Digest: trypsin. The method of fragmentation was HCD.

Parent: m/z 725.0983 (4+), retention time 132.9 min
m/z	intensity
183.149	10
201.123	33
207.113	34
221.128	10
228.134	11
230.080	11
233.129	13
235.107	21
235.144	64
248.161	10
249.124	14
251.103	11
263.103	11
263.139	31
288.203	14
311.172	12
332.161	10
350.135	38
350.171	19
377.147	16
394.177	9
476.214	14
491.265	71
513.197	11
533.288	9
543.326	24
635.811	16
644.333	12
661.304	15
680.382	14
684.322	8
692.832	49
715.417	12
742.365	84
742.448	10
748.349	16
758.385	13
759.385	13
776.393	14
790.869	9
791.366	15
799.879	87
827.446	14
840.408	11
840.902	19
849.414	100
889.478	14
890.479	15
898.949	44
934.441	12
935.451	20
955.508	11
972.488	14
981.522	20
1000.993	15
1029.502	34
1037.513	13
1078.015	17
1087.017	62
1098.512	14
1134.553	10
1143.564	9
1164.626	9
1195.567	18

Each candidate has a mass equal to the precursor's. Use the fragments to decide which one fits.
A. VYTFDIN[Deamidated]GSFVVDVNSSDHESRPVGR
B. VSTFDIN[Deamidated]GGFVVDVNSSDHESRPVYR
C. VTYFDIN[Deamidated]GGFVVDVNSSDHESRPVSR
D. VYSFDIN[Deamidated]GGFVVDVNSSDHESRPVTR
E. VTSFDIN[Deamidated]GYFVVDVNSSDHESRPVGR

D

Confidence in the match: 99%
Interpreted peaks: 201.123 = internal VT, 207.113 = internal SF-CO, 228.134 = y4-NH3++, 235.107 = internal SF, 235.144 = a2, 251.103 = internal YS, 263.103 = internal FD, 263.139 = b2, 332.161 = b3-H2O, 350.135 = internal SFD, 350.171 = b3, 377.147 = internal N[Deamidated]GGF, 491.265 = y8++, 513.197 = internal YSFD, 635.811 = y11++, 684.322 = y12-NH3++, 692.832 = y12++, 715.417 = y6, 742.365 = y13++, 790.869 = y14-H2O++, 791.366 = y14-NH3++, 799.879 = y14++, 840.408 = y15-H2O++, 840.902 = y15-NH3++, 849.414 = y15++, 898.949 = y16++, 972.488 = y17++, 981.522 = y8, 1000.993 = y18++, 1029.502 = y19++, 1078.015 = y20-H2O++, 1087.017 = y20++, 1134.553 = y21-H2O++, 1143.564 = y21++